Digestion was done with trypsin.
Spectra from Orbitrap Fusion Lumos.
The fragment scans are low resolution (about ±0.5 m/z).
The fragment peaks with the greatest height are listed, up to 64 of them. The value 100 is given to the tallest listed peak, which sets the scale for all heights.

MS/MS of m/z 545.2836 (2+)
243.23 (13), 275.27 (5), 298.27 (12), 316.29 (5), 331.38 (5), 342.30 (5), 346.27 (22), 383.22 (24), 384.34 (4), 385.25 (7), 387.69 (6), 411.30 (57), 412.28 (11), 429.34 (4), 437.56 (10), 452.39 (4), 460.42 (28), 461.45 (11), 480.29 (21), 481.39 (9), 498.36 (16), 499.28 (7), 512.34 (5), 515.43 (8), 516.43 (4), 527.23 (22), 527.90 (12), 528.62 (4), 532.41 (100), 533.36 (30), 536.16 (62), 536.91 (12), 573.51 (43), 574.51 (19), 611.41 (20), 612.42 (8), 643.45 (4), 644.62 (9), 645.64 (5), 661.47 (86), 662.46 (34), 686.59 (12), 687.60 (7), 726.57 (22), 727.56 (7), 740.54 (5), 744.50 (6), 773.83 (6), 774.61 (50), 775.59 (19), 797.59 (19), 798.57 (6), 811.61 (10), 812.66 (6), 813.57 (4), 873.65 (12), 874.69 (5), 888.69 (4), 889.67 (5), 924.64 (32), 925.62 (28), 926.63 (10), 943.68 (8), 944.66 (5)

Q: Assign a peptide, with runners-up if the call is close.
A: ESVLEWAQK
Confidence: 99%
Other contenders: none

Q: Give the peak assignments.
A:
ion	m/z
y2	275.27
b3-18	298.27
b3	316.29
y5^2	331.38
y3	346.27
b4-18	411.30
b4-18+i	412.28
b4	429.34
y7^2	437.56
y4	532.41
y4+i	533.36
parent-18^2	536.16
y5-18	643.45
y5	661.47
y5+i	662.46
b6	744.50
y6	774.61
y6+i	775.59
b7-18	797.59
b7-18+i	798.57
y7	873.65
y7+i	874.69

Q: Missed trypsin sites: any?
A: It has none.